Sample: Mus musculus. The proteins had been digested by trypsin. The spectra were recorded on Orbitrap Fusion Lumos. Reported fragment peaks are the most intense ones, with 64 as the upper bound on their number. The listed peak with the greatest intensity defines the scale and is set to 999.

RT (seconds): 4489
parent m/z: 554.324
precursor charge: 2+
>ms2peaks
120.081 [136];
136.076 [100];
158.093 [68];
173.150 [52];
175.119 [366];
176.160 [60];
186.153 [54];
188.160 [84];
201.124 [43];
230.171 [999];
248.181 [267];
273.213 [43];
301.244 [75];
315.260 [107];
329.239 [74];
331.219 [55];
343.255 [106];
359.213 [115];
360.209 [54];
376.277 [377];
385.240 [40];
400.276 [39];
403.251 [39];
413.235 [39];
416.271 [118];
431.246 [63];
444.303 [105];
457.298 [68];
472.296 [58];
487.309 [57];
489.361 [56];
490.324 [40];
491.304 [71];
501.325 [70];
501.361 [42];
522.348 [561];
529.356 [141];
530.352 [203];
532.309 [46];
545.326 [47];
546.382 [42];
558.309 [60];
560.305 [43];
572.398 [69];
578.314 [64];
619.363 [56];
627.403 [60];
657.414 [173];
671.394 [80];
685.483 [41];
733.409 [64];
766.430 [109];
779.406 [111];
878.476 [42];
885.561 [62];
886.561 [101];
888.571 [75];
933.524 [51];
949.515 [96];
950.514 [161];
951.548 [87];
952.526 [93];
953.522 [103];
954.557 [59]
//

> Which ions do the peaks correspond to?
120.08 → imm(F)
158.09 → y1-NH3
175.12 → y1
230.17 → cleaved tag
301.24 → a1
329.24 → b1
416.27 → b2
501.36 → a3
529.36 → b3
657.41 → b4
779.41 → y6
933.52 → b6

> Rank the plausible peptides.
1. (tmt)-VSIQFER: probable